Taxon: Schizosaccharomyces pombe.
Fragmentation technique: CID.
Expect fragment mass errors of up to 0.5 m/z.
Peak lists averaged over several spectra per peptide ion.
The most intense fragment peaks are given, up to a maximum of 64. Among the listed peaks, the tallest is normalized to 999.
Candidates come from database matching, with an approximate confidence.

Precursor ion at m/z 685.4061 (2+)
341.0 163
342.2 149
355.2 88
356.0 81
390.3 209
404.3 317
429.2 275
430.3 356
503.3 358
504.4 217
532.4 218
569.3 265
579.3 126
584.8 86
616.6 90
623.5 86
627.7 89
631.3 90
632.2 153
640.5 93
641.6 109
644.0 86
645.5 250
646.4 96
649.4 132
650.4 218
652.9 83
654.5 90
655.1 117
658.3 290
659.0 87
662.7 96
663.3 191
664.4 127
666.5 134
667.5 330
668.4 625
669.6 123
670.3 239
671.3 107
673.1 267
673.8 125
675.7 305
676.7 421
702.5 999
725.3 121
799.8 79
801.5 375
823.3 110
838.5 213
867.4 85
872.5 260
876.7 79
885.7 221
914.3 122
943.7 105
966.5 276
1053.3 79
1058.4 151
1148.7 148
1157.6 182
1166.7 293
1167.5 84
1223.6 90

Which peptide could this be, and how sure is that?
LVVDAAVGLQSLGK (confident)

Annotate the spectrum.
404.3,y4
532.4,y5
569.3,b6
579.3,y12^2+
645.5,y6
646.4,y6 iso1
650.4,b7-18
668.4,b7
669.6,b7 iso1
676.7,p-18^2+
702.5,y7
801.5,y8
838.5,b9
872.5,y9
943.7,y10
966.5,b10
1148.7,b12-18
1157.6,y12
1166.7,b12
1167.5,b12 iso1

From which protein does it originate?
Alpha-1,3/1,6-mannosyltransferase alg2 (alg2, Q96WW6), residues 34 to 47.

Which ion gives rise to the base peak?
You are looking at y7 at m/z 702.5, which corresponds to the last 7 residues (GLQSLGK), charge 1+.